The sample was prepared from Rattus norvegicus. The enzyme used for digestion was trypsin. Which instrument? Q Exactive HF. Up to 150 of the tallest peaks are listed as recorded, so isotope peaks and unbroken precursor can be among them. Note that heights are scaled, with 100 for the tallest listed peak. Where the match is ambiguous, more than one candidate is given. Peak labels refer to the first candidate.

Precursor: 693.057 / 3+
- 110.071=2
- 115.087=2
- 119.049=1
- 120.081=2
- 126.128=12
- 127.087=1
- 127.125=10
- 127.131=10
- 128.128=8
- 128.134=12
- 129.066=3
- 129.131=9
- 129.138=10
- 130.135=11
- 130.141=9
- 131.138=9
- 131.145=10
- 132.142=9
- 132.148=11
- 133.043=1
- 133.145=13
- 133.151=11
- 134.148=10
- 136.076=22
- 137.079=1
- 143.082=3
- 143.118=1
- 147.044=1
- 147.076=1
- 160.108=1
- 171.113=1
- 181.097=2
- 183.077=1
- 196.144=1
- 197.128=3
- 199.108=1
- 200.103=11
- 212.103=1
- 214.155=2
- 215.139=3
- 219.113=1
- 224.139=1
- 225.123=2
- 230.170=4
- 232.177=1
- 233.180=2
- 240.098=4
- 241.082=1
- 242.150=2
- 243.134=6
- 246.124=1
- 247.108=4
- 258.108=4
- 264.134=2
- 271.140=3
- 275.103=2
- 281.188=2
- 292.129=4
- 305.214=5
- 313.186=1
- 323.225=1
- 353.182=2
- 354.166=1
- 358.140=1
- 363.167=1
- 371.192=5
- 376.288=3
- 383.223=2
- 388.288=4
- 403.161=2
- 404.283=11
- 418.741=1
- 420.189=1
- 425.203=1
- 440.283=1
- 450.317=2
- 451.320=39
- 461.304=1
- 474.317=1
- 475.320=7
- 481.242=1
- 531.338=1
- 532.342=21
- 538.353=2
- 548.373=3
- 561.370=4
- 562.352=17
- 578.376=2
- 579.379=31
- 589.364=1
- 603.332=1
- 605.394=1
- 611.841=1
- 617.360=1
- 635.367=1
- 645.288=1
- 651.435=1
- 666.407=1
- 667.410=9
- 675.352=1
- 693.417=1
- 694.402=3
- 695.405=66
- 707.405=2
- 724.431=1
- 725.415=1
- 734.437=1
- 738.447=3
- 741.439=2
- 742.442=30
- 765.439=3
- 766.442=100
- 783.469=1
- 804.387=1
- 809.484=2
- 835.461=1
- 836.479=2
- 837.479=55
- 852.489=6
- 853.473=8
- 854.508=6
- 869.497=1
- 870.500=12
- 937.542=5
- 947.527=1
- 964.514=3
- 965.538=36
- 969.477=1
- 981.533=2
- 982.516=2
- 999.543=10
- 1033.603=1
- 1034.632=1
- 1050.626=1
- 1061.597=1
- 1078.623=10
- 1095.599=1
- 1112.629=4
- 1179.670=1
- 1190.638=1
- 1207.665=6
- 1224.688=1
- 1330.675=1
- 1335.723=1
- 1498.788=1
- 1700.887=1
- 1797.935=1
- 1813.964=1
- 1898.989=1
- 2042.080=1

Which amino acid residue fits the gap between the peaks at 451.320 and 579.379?
A residue mass of 128.059, that of glutamine (Q), matches the observed gap of 128.059.

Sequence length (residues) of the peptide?
13 residues in total.

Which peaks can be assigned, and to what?
y_1 +K(tmtpro) at 451.32; y_2 +Q at 579.38; y_3 +Y at 742.44; y_4 +Q at 870.50; y_5 +E at 999.54; y_6 +L at 1112.63; b_1 +(tmtpro)-V at 404.28; b_2 +A at 475.32; b_3 +G at 532.34; b_4 +Y at 695.41; b_5 +A at 766.44; b_6 +A at 837.48; b_7 +Q at 965.54; b_8 +L at 1078.62; b_9 +E at 1207.67; b_10 +Q at 1335.72; b_11 +Y at 1498.79; y_2-H2O at 561.37; y_2-NH3 at 562.35; y_3-H2O at 724.43; y_3-NH3 at 725.42; y_4-H2O at 852.49; y_4-NH3 at 853.47; y_5-H2O at 981.53; y_5-NH3 at 982.52; y_6-NH3 at 1095.60; y_7-H2O^2 at 611.84; b_7-H2O at 947.53; b_8-NH3 at 1061.60; b_9-NH3 at 1190.64; a_1 at 376.29; a_4 at 667.41; a_5 at 738.45; a_6 at 809.48; a_7 at 937.54; a_8 at 1050.63; a_9 at 1179.67; int AA-CO at 115.09; int AG at 129.07; int AA at 143.08; int AQ at 200.10; int QL-CO at 214.16; int LE-CO at 215.14; int LE-H2O at 225.12; int EQ-H2O at 240.10; int QL at 242.15; int LE at 243.13; int EQ at 258.11; int QY-CO at 264.13; int AAQ at 271.14; int QY at 292.13; int AQL at 313.19; int QLE-H2O at 353.18; int AGYA at 363.17; int QLE at 371.19; int QYQ at 420.19; Imm-Y at 136.08; whole tag at 305.21; reporter at 126.13; reporter at 127.13; reporter at 127.13; reporter at 128.13; reporter at 128.13; reporter at 129.13; reporter at 129.14; reporter at 130.14; reporter at 130.14; reporter at 131.14; reporter at 131.15; reporter at 132.14; reporter at 132.15; reporter at 133.15; reporter at 133.15; reporter at 134.15; Imm-Y M+1 at 137.08

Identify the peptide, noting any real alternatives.
(tmtpro)-VAGYAAQLEQYQK(tmtpro)
Estimated confidence: secure
Other possibilities: -

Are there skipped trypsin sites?
None were missed.

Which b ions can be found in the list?
b1, b2, b3, b4, b5, b6, b7, b8, b9, b10 and b11.

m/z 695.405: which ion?
mz=695.405; ion=b_4; description=the first 4 residues (VAGY), charge 1+

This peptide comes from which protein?
Alpha-soluble NSF attachment protein (Napa, P54921), residues 168 to 180.